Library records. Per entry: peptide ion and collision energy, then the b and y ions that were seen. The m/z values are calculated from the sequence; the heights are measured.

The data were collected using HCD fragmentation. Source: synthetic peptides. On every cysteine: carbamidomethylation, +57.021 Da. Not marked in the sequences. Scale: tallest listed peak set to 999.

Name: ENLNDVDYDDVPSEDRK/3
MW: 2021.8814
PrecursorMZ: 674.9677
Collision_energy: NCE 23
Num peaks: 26
244.093 207 b2
303.214 40 y2
357.177 78 b3
366.188 383 y6++
415.722 87 y7++
418.241 16 y3
471.220 9 b4
473.235 41 y8++
530.749 70 y9++
547.283 10 y4
612.281 230 y10++
634.315 15 y5
669.794 943 y11++
719.328 542 y12++
731.368 345 y6
776.842 701 y13++
800.342 16 b7
830.437 16 y7
833.863 999 y14++
890.405 473 y15++
945.464 37 y8
947.427 46 y16++
1060.491 15 y9
1193.459 43 b10
1223.554 11 y10
1292.528 15 b11

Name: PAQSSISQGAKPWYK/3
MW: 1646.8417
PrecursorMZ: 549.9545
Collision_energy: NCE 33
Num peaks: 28
147.113 482 y1
169.097 738 b2
297.156 504 b3
297.158 504 y4++
310.176 378 y2
384.188 123 b4
425.235 99 y7++
471.220 218 b5
489.264 75 y8++
496.255 113 y3
528.278 34 b11++
532.780 370 y9++
584.304 100 b6
589.322 107 y10++
593.308 999 y4
632.838 195 y11++
676.354 523 y12++
721.403 211 y5
740.383 379 y13++
775.902 603 y14++
792.440 128 y6
849.462 619 y7
856.416 64 b9
977.520 122 y8
1064.552 463 y9
1177.636 33 y10
1264.668 60 y11
1351.700 81 y12

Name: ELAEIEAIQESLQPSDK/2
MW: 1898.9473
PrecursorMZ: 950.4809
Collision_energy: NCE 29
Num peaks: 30
147.113 19 y1
243.134 140 b2
262.140 43 y2
314.171 203 b3
349.172 41 y3
443.214 323 b4
446.225 999 y4
556.298 129 b5
574.283 81 y5
672.836 2 y12++
685.340 60 b6
687.367 42 y6
729.378 6 y13++
756.377 145 b7
774.399 100 y7
829.418 2 y15++
869.461 64 b8
903.442 100 y8
997.520 20 b9
1031.500 175 y9
1126.563 29 b10
1144.584 122 y10
1213.595 14 b11
1215.622 149 y11
1326.679 21 b12
1344.664 209 y12
1454.737 12 b13
1457.748 78 y13
1586.791 28 y14
1657.828 19 y15

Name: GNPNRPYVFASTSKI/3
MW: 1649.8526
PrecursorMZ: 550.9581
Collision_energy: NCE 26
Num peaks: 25
132.102 39 y1
172.072 185 b2
260.197 25 y2
268.158 7 y5++
303.676 10 y6++
347.229 21 y3
377.211 58 y7++
400.196 9 b7++
448.277 46 y4
449.730 94 b8++
523.264 66 b9++
535.309 215 y5
539.268 17 b5
556.803 8 y10++
558.783 38 b10++
602.299 9 b11++
606.346 156 y6
634.854 16 y11++
691.875 49 y12++
740.401 999 y13++
753.414 158 y7
799.385 21 b7
852.483 24 y8
898.453 53 b8
1045.521 10 b9

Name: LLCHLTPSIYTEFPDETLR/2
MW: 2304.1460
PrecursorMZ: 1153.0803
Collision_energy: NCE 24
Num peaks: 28
175.119 85 y1
288.203 23 y2
387.206 51 b3
389.251 36 y3
518.286 165 b9++
518.293 165 y4
524.265 263 b4
637.349 660 b5
730.373 184 y6
738.397 974 b6
877.441 136 y7
922.482 35 b8
959.981 218 y16++
1006.484 36 y8
1035.566 120 b9
1039.996 271 y17++
1107.532 83 y9
1198.629 57 b10
1270.595 176 y10
1383.679 28 y11
1428.719 85 b12
1470.711 36 y12
1567.764 999 y13
1575.788 88 b13
1668.812 495 y14
1781.896 142 y15
1787.867 42 b15
1918.954 24 y16